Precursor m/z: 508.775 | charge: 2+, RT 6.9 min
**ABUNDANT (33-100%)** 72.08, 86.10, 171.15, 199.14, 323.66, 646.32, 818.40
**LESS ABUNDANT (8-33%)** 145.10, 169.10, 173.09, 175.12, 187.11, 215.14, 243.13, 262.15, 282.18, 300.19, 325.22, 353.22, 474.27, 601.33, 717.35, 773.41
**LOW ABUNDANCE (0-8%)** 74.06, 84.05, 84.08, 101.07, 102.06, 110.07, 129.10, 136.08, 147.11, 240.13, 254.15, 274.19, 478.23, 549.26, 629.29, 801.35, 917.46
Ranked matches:
  VVTAPASESR: 0.90
Molecular formula: C42H73N13O16
Backbone bonds with an ion: 8 of 9
Residues the ladder does not order: S7-E8
Marked peaks:
72.08,Imm-V
74.06,Imm-T
84.05,Imm-E-H2O
102.06,Imm-E
145.10,int TA-CO
169.10,int AP
171.15,a2
173.09,int TA
175.12,y1
199.14,b2
240.13,int APA
262.15,y2
282.18,b3-H2O
300.19,b3
323.66,y6++
353.22,b4-H2O
478.23,y4
549.26,y5
629.29,y6-NH3
646.32,y6
717.35,y7
818.40,y8
917.46,y9

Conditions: Sample from Myxococcus xanthus DK 1622. Recorded for this sample: strain: DK1622 derivative. Cleaved with trypsin. Instrument = Q Exactive.